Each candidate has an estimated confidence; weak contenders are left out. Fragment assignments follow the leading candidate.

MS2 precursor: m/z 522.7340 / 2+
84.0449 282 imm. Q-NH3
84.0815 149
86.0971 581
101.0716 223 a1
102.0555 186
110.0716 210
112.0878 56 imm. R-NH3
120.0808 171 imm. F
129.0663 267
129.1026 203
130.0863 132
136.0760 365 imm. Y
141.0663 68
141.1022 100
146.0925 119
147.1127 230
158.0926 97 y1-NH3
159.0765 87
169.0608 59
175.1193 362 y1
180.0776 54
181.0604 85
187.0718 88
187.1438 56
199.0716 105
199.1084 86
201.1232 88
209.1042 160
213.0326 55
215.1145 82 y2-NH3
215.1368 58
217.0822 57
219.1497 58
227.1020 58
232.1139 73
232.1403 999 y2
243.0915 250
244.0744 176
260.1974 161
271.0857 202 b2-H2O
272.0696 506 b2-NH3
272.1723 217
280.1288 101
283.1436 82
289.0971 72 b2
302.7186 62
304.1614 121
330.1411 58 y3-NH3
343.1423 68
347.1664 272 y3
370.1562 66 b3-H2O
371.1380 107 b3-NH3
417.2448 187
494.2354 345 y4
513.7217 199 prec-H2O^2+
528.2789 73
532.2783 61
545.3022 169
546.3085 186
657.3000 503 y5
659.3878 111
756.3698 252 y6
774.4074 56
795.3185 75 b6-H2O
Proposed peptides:
  QC(cam)VYFDGR (0.99)
Error: +3.8 ppm
Matched intensity: 49%
Protein's organism: Caenorhabditis elegans
Neutral mass: 1043.453 Da
Residues the ladder does not order: Q1-C2

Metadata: Organisms in this study: Caenorhabditis elegans and Homo sapiens. Digestion protease: trypsin. The fragmentation method was HCD, and the measurements were made on Q Exactive HF.